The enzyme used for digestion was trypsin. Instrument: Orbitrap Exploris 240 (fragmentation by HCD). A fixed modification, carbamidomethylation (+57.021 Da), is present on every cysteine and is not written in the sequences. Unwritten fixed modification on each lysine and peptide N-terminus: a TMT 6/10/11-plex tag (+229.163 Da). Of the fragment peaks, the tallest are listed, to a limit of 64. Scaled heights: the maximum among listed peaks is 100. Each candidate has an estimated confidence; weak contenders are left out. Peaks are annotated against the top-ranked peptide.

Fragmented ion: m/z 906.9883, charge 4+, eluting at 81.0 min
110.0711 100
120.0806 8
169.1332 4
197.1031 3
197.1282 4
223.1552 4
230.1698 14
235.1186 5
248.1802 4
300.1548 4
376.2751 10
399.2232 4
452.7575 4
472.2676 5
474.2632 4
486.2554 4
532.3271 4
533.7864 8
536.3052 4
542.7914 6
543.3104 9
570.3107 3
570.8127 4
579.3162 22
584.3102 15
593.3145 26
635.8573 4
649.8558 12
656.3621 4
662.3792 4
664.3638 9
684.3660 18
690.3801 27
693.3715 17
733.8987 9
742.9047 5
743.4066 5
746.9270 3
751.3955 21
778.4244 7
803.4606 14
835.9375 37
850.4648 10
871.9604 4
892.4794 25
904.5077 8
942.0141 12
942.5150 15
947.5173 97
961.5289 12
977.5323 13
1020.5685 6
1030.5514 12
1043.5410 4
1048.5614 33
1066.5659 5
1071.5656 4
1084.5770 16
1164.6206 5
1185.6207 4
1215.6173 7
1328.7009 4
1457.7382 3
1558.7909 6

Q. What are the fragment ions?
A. 376.2751 [y1] | 536.3052 [y2] | 664.3638 [y4] | 751.3955 [y5] | 850.4648 [y6] | 947.5173 [y7] | 474.2632 [y7(2+)] | 1084.5770 [y8] | 542.7914 [y8(2+)] | 1215.6173 [y9] | 1328.7009 [y10] | 1457.7382 [y11] | 1558.7909 [y12] | 871.9604 [y14(2+)] | 472.2676 [b2] | 543.3104 [b3] | 690.3801 [b4] | 803.4606 [b5] | 904.5077 [b6] | 961.5289 [b7] | 1048.5614 [b8] | 1185.6207 [b9] | 593.3145 [b9(2+)] | 649.8558 [b10(2+)] | 693.3715 [b11(2+)] | 742.9047 [b12(2+)] | 778.4244 [b13(2+)] | 835.9375 [b14(2+)] | 892.4794 [b15(2+)] | 942.0141 [b16(2+)] | 977.5323 [b17(2+)] | 1030.5514 [b28(3+)] | 1066.5659 [y8-18] | 533.7864 [y8-18(2+)] | 584.3102 [b9-18(2+)] | 684.3660 [b11-18(2+)] | 733.8987 [b12-18(2+)] | 662.3792 [a4] | 1020.5685 [a8] | 169.1332 [int PV-28] | 197.1282 [int PV] | 235.1186 [int HP] | 300.1548 [int ADL] | 399.2232 [int VADL] | 110.0711 [imm. H] | 120.0806 [imm. F] | 230.1698 [cleaved tag] | 743.4066 [b12(2+) iso1] | 942.5150 [b16(2+) iso1]

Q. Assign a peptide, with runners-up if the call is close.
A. NQAFLTGSHISVADLVAITELMHPVSAGCK
Confidence in the match: high, 99%

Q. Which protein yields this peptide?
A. Glutathione S-transferase theta-3 (Gstt3, Q99L20), residues 154 to 183.

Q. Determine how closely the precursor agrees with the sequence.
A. Calculation gives m/z 906.9875, hence an error of +0.9 ppm.

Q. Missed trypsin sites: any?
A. It has none.